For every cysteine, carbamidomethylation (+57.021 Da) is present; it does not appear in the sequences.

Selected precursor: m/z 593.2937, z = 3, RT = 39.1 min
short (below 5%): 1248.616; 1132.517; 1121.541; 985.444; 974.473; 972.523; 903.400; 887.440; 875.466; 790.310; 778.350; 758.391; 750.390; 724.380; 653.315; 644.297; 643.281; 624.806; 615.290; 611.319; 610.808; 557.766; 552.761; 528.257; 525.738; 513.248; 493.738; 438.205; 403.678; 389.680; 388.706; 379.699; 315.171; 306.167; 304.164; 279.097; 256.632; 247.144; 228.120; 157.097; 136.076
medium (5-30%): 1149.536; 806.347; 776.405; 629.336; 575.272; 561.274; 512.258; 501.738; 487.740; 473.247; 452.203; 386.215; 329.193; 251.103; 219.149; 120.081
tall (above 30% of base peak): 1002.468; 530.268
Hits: {"DYLNHYPVFVGSGPGR": "99%"}
Mods: none; Formula: C82H116N22O23; Observed mass: 1776.859 Da; Stretches of unproven order: D1-Y2, L3-H5, P14-R16
Labelled peaks: 120.081 imm. F, 136.076 imm. Y, 157.097 int VG, 219.149 int VF-CO, 228.120 y5-H2O++, 247.144 int VF, 251.103 a2, 256.632 y6-H2O++, 279.097 b2, 304.164 int FVG, 306.167 y7-H2O++, 315.171 y7++, 329.193 y3, 379.699 y8-H2O++, 386.215 y4, 388.706 y8++, 403.678 b6++, 452.203 b7++, 473.247 y5, 501.738 b8++, 512.258 y6-H2O, 528.257 int YLNH, 530.268 y6, 575.272 b9++, 615.290 a5, 624.806 b10++, 629.336 y7, 643.281 b5, 653.315 b11++, 750.390 y14++, 758.391 y8-H2O, 776.405 y8, 778.350 a6, 806.347 b6, 875.466 y9, 903.400 b7, 972.523 y10, 974.473 a8, 985.444 b8-NH3, 1002.468 b8, 1121.541 a9, 1132.517 b9-NH3, 1149.536 b9

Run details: Recorded for this sample: run type: standard. Acquired with HCD fragmentation. No biological sample was used; the peptides were synthesised.